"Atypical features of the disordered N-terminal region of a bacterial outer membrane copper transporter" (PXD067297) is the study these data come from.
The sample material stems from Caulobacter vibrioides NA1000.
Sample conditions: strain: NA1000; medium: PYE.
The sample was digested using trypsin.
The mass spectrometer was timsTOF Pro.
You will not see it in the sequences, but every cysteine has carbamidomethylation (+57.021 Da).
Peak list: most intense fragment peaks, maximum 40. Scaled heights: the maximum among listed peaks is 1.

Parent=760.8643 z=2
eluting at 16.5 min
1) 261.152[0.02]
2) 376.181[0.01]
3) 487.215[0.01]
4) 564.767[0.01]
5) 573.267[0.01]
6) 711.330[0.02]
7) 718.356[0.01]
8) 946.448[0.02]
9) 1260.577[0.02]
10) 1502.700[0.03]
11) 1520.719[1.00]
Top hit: VFQ[Deamidated]GERPMAQDNK
How sure: 0.85
Runners-up: none of these (0.15)
Mods: deamidation on Q3 | Theoretical neutral mass: 1519.7089 Da | Error: +3.4 ppm | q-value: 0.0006 | Protein match: Chaperone protein DnaK (dnaK, P20442) | Protein's organism: Caulobacter vibrioides | Neutral mass: 1519.714 Da
Identified fragments: y2 = 261.152 | b3 = 376.181 | y4-NH3 = 487.215 | b10-NH3²⁺ = 564.767 | b10²⁺ = 573.267 | y12²⁺ = 711.330 | b6 = 718.356 | b8 = 946.448 | b11 = 1260.577 | p = 1520.719